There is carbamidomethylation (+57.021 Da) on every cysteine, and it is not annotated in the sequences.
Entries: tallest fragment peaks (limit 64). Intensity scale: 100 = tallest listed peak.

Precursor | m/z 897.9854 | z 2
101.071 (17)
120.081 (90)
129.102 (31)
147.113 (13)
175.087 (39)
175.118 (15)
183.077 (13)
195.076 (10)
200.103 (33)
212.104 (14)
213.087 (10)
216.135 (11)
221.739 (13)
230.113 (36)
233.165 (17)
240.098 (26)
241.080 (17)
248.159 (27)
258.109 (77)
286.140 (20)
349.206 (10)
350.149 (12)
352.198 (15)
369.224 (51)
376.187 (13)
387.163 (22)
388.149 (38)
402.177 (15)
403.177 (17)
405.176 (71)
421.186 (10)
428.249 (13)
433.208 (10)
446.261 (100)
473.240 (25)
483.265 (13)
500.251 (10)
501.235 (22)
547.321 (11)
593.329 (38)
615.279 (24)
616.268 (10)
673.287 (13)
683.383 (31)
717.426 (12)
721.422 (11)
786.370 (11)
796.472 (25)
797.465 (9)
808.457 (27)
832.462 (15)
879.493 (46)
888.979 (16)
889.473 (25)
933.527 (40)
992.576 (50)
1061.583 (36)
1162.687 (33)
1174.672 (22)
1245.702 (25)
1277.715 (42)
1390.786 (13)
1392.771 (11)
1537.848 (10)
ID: QEFIDGILASKFPTTK
ID confidence: very strong
PTMs: none | Formula: C83H131N19O25 | Monoisotopic mass: 1793.9564 Da | Error: -0.1 ppm | Matched intensity: 65% | Taxon: Homo sapiens
Identified fragments:
147.113	y1
248.159	y2
349.206	y3
446.261	y4
593.329	y5
721.422	y6
808.457	y7
879.493	y8
992.576	y9
1162.687	y11
1277.715	y12
1390.786	y13
1537.848	y14
258.109	b2
405.176	b3
129.102	y1-H2O
428.249	y4-H2O
240.098	b2-H2O
241.080	b2-NH3
387.163	b3-H2O
388.149	b3-NH3
500.251	b4-H2O
501.235	b4-NH3
615.279	b5-H2O
616.268	b5-NH3
673.287	b6-NH3
786.370	b7-NH3
101.071	a1
230.113	a2
888.979	precursor-H2O^2+
889.473	precursor-NH3^2+
216.135	internal-SK
286.140	internal-IDG
376.187	internal-FID
433.208	internal-FIDG
120.081	Imm-F

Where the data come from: The sample under study is from Homo sapiens. Recorded for this sample: material: colon tissue; method: LC-MS/MS, Q Exactive HF. Digestion enzyme: trypsin. Tandem mass spectra were obtained by HCD.